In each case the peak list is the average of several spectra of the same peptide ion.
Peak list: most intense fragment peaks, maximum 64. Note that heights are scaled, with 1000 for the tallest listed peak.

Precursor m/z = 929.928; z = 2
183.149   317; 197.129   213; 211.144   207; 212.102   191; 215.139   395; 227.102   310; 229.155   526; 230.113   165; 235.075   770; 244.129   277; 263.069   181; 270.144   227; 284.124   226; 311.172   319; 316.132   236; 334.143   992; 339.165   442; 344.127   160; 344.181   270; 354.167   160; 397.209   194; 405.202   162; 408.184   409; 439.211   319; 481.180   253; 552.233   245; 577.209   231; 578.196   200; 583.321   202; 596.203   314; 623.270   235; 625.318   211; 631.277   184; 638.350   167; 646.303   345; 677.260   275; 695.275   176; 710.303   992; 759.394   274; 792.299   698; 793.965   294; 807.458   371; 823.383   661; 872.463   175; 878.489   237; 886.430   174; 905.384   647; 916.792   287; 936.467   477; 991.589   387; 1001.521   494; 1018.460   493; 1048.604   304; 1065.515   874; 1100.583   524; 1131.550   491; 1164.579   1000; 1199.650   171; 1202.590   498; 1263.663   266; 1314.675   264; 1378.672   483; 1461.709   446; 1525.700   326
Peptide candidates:
* M[Oxidation]SVM[Oxidation]DVVELISAM[Oxidation]EEK | almost certain, 99%
Modified residues: oxidation on M1, oxidation on M4 and oxidation on M13
Calculated monoisotopic mass: 1857.8410 Da
Share of listed intensity explained: 60%
Cleavages seen: 12 of 15
Source protein: Large ribosomal subunit protein bL12 (rplL, P0A7K2)
Location: 15-30
Marked peaks:
183.149   317 "none"; 197.129   213 "none"; 211.144   207 "none"; 212.102   191 "none"; 215.139   395 "none"; 227.102   310 "none"; 229.155   526 "none"; 230.113   165 "none"; 235.075   770 "b2"; 244.129   277 "none"; 263.069   181 "internal M[Oxidation]D"; 270.144   227 "b3-CH4SO"; 284.124   226 "none"; 311.172   319 "none"; 316.132   236 "b3-H2O"; 334.143   992 "b3"; 339.165   442 "none"; 344.127   160 "none"; 344.181   270 "none"; 354.167   160 "none"; 397.209   194 "none"; 405.202   162 "y3"; 408.184   409 "none"; 439.211   319 "none"; 481.180   253 "b4"; 552.233   245 "y4"; 577.209   231 "none"; 578.196   200 "b5-H2O"; 583.321   202 "none"; 596.203   314 "b5"; 623.270   235 "y5"; 625.318   211 "none"; 631.277   184 "b6-CH4SO"; 638.350   167 "none"; 646.303   345 "y6-CH4SO"; 677.260   275 "b6-H2O"; 695.275   176 "b6"; 710.303   992 "y6"; 759.394   274 "y7-CH4SO"; 792.299   698 "none"; 793.965   294 "none"; 807.458   371 "none"; 823.383   661 "y7"; 872.463   175 "y8-CH4SO"; 878.489   237 "none"; 886.430   174 "none"; 905.384   647 "b8-H2O"; 916.792   287 "none"; 936.467   477 "y8"; 991.589   387 "none"; 1001.521   494 "y9-CH4SO"; 1018.460   493 "b9-H2O"; 1048.604   304 "none"; 1065.515   874 "y9"; 1100.583   524 "y10-CH4SO"; 1131.550   491 "b10-H2O"; 1164.579   1000 "y10"; 1199.650   171 "y11-CH4SO"; 1202.590   498 "none"; 1263.663   266 "y11"; 1314.675   264 "y12-CH4SO"; 1378.672   483 "y12"; 1461.709   446 "y13-CH4SO"; 1525.700   326 "y13"

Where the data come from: The sample was prepared from Escherichia coli. Note that fragmentation was by HCD.